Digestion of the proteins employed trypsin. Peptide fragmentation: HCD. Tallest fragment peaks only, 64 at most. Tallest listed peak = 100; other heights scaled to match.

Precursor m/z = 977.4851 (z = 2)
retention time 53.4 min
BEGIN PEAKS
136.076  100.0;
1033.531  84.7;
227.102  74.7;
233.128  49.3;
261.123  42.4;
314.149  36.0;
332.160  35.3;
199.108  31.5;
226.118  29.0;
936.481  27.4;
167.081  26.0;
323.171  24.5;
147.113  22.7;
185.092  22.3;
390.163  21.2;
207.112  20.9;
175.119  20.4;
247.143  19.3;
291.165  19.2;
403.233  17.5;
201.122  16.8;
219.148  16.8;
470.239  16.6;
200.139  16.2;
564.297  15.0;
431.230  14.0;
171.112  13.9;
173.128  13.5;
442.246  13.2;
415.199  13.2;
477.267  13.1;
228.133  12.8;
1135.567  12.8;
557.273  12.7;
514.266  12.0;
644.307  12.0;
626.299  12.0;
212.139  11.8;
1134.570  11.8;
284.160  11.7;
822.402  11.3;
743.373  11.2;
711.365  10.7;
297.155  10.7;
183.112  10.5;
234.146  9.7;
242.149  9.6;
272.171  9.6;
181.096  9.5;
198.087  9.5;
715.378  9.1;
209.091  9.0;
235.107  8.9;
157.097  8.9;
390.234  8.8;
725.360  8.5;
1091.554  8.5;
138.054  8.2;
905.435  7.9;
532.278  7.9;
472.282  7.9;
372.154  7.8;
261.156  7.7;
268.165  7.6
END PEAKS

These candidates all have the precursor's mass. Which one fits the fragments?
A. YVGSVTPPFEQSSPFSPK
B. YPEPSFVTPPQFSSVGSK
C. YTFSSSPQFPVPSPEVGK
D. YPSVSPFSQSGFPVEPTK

B fits best. For the b and y ions, the match counts are 1 for A, 12 for B, 1 for C and 2 for D.

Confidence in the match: 99%
Interpreted peaks: [(136.076, "imm Y"), (1033.531, "y10+"), (233.128, "a2+"), (261.123, "b2+"), (314.149, "internal PSF-H2O"), (332.160, "internal PSF"), (936.481, "y9+"), (323.171, "internal PPQ"), (147.113, "y1+"), (390.163, "b3+"), (291.165, "y3+"), (470.239, "internal PPQF"), (564.297, "y6+"), (431.230, "internal PSFV"), (477.267, "y5+"), (1135.567, "y11+ M+1"), (557.273, "internal PPQFS"), (644.307, "internal PPQFSS"), (1134.570, "y11+"), (822.402, "y8-NH3+"), (711.365, "y7+"), (234.146, "y2+"), (390.234, "y4+"), (725.360, "y14-H2O++"), (532.278, "internal PSFVT"), (372.154, "b3-H2O+")]